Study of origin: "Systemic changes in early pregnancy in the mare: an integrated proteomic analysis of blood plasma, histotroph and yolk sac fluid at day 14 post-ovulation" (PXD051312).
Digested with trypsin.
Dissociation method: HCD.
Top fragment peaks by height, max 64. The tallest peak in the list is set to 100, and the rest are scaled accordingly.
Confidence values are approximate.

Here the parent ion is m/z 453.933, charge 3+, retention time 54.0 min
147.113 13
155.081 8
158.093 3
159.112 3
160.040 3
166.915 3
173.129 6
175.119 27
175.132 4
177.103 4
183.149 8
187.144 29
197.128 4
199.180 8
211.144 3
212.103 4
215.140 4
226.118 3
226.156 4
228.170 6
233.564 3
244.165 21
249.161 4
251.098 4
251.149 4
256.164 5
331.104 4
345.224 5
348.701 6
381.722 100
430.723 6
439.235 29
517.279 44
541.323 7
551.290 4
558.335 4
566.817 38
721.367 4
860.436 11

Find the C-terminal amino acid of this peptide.
Arginine, R.

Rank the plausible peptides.
#1 VKVGVN(deam)GFGRIGR - 99%

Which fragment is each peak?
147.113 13 unassigned
155.081 8 unassigned
158.093 3 y(1)-NH3
159.112 3 unassigned
160.040 3 unassigned
166.915 3 unassigned
173.129 6 unassigned
175.119 27 y(1)
175.132 4 unassigned
177.103 4 unassigned
183.149 8 unassigned
187.144 29 unassigned
197.128 4 unassigned
199.180 8 unassigned
211.144 3 b(2)-NH3
212.103 4 unassigned
215.140 4 unassigned
226.118 3 unassigned
226.156 4 unassigned
228.170 6 b(2)
233.564 3 unassigned
244.165 21 unassigned
249.161 4 unassigned
251.098 4 unassigned
251.149 4 unassigned
256.164 5 int. VGV
331.104 4 unassigned
345.224 5 y(3)
348.701 6 unassigned
381.722 100 y(7)^2
430.723 6 y(8)-NH3^2
439.235 29 y(8)^2
517.279 44 y(10)^2
541.323 7 y(5)-NH3
551.290 4 unassigned
558.335 4 unassigned
566.817 38 y(11)^2
721.367 4 unassigned
860.436 11 y(8)-NH3

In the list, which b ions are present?
b2.